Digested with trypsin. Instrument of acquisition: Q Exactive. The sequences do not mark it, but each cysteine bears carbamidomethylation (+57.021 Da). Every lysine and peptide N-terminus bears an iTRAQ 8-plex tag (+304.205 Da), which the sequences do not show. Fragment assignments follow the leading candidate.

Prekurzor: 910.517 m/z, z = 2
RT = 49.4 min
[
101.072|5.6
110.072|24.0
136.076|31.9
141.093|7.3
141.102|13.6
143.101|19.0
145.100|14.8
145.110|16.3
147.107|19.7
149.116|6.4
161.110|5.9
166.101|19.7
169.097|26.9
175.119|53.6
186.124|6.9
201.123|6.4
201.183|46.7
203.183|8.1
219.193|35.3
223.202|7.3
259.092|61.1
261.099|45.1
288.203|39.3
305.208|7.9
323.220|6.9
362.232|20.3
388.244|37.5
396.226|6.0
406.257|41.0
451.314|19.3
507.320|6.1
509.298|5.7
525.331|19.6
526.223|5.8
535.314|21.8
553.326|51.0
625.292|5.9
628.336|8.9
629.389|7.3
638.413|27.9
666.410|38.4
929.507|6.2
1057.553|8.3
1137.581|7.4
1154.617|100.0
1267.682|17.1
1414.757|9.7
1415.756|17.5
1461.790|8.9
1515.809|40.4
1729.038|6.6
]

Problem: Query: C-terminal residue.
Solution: R = arginine.

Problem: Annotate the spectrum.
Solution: 175.119 -> y1+ +R; 288.203 -> y2+ +L; 629.389 -> y5+ +VLE; 929.507 -> y8+ +GNE; 1057.553 -> y10+ +GA; 1154.617 -> y11+ +P; 1267.682 -> y12+ +L; 1414.757 -> y13+ +F; 406.257 -> b1+ +T; 553.326 -> b2+ +F; 666.410 -> b3+ +L; 1137.581 -> y11-NH3+; 535.314 -> b2-H2O+; 1515.809 -> b12-NH3+; 525.331 -> a2+; 638.413 -> a3+; 526.223 -> int PGAGNE

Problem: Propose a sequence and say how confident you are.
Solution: TFLPGAGNEVLELR - 0.90